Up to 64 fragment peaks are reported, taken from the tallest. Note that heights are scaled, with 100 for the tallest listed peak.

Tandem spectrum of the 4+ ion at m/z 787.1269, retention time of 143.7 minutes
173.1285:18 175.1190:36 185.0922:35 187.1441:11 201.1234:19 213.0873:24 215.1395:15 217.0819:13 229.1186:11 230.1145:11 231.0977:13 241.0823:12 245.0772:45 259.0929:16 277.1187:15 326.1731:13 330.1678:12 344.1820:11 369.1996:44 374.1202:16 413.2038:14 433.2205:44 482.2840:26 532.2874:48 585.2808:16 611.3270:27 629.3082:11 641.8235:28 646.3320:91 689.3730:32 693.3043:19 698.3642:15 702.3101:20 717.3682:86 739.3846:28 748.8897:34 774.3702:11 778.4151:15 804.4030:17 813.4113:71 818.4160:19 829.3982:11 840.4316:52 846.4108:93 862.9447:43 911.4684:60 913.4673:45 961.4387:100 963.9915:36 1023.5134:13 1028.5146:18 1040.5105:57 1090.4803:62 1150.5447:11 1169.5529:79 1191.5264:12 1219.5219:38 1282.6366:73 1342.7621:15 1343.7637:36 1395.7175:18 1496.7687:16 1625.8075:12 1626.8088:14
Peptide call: RFEVNAEDEETTVETILEEATQEIH(cam)R - 90%
Mods: carbamidomethylation on H25
Chemical formula: C132H209N37O52
Theoretical neutral mass: 3144.4847 Da
Matched intensity: 91%
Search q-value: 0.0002
Measured neutral mass: 3144.478 Da
Fragment ions: 173.1285: internal-TV-28 | 175.1190: y1 | 187.1441: internal-TI-28 | 201.1234: internal-TV | 213.0873: internal-ET-18 | 215.1395: internal-TI | 217.0819: internal-ED-28 | 229.1186: internal-EV | 230.1145: internal-TQ | 231.0977: internal-ET | 241.0823: internal-EE-18 | 245.0772: internal-ED | 259.0929: internal-EE | 277.1187: internal-FE | 326.1731: internal-ETI-18 | 330.1678: internal-TVE | 344.1820: internal-ETI | 369.1996: y2 | 374.1202: internal-EDE | 433.2205: b3 | 482.2840: y3 | 532.2874: b4 | 585.2808: y9^2 | 611.3270: y4 | 629.3082: b5-17 | 641.8235: y10^2 | 646.3320: b5 | 689.3730: a6 | 698.3642: y11^2 | 702.3101: b12-18^2 | 717.3682: b6 | 739.3846: y5 | 748.8897: y12^2 | 804.4030: y13-18^2 | 813.4113: y13^2 | 818.4160: a7 | 840.4316: y6 | 846.4108: b7 | 862.9447: y14^2 | 911.4684: y7 | 913.4673: y15^2 | 961.4387: b8 | 963.9915: y16^2 | 1028.5146: y17^2 | 1040.5105: y8 | 1090.4803: b9 | 1150.5447: y19^2 | 1169.5529: y9 | 1191.5264: a10 | 1219.5219: b10 | 1282.6366: y10 | 1395.7175: y11 | 1496.7687: y12 | 1625.8075: y13 | 1626.8088: y13+i

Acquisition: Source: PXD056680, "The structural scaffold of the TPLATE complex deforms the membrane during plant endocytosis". In terms of species, the sample is from Arabidopsis thaliana. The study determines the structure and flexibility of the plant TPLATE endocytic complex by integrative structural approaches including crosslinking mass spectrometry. The protease here was trypsin.